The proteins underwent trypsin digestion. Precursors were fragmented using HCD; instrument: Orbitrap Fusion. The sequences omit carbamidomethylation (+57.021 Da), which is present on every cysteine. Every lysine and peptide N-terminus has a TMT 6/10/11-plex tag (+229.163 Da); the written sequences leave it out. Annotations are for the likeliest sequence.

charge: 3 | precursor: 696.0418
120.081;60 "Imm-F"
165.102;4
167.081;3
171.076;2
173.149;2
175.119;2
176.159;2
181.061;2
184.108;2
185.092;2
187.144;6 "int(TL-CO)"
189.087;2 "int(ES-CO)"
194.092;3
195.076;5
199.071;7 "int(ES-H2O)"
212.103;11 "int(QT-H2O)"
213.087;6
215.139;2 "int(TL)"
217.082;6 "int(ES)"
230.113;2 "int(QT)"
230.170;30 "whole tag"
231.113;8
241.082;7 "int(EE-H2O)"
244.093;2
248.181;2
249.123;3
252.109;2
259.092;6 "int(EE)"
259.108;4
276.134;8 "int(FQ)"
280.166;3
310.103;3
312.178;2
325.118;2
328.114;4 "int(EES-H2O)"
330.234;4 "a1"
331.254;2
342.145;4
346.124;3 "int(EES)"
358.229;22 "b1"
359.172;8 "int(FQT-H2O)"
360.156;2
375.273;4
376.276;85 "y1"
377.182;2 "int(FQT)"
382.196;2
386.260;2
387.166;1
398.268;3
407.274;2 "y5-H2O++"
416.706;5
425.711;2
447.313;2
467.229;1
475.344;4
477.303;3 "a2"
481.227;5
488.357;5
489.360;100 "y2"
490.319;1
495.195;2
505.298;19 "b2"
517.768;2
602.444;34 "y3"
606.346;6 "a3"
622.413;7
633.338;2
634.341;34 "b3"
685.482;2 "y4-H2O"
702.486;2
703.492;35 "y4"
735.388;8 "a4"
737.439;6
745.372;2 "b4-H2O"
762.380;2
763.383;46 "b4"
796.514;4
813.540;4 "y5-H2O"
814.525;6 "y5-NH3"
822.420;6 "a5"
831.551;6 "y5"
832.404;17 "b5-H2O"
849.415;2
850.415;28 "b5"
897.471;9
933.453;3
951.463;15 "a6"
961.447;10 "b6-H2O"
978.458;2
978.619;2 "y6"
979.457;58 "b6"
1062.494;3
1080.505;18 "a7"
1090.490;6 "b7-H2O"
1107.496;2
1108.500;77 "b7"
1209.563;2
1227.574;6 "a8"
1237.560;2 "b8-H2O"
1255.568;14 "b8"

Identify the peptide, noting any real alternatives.
QFEESEEFQTLLK [confident, 99%]

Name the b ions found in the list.
b1, b2, b3, b4, b5, b6, b7 and b8.

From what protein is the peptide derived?
BMP/retinoic acid-inducible neural-specific protein 2 (Brinp2, Q8K1M8), residues 333 to 345.

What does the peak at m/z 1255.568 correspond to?
That's b8 at m/z 1255.568, in other words the first 8 residues (QFEESEEF), charge 1+.